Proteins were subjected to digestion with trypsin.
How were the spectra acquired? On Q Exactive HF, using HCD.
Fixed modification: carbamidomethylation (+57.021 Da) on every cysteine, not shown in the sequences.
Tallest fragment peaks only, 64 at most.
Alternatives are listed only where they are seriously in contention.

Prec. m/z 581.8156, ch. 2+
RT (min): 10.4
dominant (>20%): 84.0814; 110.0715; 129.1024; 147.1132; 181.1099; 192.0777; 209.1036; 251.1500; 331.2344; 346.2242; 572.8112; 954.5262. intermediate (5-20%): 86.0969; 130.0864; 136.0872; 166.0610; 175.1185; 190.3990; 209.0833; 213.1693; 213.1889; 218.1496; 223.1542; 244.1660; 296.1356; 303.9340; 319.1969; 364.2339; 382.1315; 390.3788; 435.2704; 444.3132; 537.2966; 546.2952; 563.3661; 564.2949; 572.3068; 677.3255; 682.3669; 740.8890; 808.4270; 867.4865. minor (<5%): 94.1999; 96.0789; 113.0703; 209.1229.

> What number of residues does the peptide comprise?
Length: 11 residues.

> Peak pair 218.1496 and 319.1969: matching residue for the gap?
The gap is 101.0473, which matches threonine (T), residue mass 101.0477.

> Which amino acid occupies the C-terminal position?
Lysine, symbol K.

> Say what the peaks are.
147.11 → y1
218.15 → y2
319.20 → y3
682.37 → y6
867.49 → y8
954.53 → y9
546.30 → y10^2+
209.10 → b2
296.14 → b3
129.10 → y1-18
130.09 → y1-17
537.30 → y10-18^2+
181.11 → a2
572.81 → parent-18^2+
84.08 → immonium K-17
86.10 → immonium L/I
110.07 → immonium H

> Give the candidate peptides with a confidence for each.
- AHSGKYSITAK [99%]